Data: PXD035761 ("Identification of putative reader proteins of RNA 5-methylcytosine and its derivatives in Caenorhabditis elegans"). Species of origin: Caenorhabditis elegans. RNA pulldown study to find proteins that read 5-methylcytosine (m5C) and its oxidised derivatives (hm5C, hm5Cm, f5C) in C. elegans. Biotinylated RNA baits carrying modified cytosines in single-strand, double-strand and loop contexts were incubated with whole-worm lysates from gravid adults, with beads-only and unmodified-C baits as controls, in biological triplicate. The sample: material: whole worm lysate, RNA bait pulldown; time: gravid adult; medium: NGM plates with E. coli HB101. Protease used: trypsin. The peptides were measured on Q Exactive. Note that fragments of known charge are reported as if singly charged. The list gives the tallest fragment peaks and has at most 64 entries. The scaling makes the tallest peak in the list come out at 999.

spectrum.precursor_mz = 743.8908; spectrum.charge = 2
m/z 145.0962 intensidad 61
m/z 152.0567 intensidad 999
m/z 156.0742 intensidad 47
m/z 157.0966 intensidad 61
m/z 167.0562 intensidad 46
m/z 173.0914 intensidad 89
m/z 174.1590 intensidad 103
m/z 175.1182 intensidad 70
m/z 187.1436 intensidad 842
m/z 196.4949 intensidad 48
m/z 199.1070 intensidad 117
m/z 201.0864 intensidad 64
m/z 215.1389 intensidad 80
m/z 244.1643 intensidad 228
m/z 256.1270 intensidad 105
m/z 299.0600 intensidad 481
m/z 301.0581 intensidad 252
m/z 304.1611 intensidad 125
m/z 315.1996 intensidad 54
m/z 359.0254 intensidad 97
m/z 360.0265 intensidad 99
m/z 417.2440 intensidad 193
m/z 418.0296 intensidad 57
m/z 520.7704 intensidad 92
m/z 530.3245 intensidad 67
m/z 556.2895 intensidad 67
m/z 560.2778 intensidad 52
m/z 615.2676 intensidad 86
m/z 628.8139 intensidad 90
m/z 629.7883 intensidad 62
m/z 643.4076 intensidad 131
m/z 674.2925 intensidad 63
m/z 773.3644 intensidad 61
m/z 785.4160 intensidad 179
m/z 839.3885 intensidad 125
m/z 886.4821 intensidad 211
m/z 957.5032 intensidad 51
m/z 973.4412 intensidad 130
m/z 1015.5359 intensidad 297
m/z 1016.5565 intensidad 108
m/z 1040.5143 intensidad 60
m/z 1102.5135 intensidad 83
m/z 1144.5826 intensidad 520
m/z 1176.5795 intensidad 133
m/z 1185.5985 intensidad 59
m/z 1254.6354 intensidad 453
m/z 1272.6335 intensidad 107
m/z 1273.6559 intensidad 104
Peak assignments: 175.1182 y1 +R; 304.1611 y2 +E; 417.2440 y3 +I; 530.3245 y4 +L; 643.4076 y5 +I; 886.4821 y7 +NE; 1015.5359 y8 +E; 1144.5826 y9 +E; 1272.6335 y10 +Q; 215.1389 b2 +TL; 1254.6354 y10-H2O; 187.1436 a2; 315.1996 a3
Suggested sequence: TLQEENEILIER (confidence 99%)
Taxon: Caenorhabditis elegans | Observed mass: 1485.767 Da | Residues the ladder does not order: T1-L2, N6-E7